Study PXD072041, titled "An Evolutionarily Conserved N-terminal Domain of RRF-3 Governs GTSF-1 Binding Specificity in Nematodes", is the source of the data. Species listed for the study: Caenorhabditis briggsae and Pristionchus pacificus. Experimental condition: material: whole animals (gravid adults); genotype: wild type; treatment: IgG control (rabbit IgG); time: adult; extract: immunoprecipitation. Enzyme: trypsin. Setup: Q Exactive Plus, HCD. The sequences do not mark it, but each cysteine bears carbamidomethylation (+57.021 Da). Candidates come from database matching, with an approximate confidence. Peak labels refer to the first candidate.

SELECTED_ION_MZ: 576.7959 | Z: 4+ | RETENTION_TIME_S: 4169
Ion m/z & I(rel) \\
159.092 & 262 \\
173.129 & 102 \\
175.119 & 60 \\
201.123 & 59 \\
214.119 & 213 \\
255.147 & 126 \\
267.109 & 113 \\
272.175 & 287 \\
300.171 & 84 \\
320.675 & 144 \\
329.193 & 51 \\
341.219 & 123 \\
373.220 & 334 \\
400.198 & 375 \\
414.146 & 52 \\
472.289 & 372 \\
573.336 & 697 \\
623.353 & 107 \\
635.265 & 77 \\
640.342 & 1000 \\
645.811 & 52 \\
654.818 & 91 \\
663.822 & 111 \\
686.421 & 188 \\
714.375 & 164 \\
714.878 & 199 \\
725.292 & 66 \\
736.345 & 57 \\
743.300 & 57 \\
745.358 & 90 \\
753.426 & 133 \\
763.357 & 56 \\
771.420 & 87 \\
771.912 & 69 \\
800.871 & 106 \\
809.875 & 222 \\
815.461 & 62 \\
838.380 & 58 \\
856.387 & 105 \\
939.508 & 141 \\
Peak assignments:
y1 +R: 175.119
y2 +P: 272.175
y3 +T: 373.220
y4 +V: 472.289
y5 +T: 573.336
y6 +I: 686.421
y7 +E: 815.461
b2 +EH: 267.109
b3 +M(+15.99): 414.146
b6 +LTD: 743.300
b7 +L: 856.387
b12^2+: 663.822
b13^2+ +Y: 745.358
b14^2+ +E: 809.875
y2-NH3: 255.147
b6-H2O: 725.292
b7-H2O: 838.380
b12-H2O^2+: 654.818
b13-H2O^2+: 736.345
b14-H2O^2+: 800.871
int(TV-CO): 173.129
int(TV): 201.123
int(PGSTYE): 635.265
Assignment: EHM(+15.99)LTDLKPGSTYEITVTPR, probability 99%
Mods: oxidation on M3
Elemental formula: C100H162N26O34S
Mass error: +3.4 ppm
Share of listed intensity explained: 52%
Bonds covered: 12 of 19
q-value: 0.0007
Order taken from the database: E1-H2, L4-D6, K8-T12
Apparently also in the isolation window: VNWLPPAEAR, 2+, precursor 576.81. Ions: b2 214.119, b3 400.198, y6 640.342, y7 753.426, y8 939.508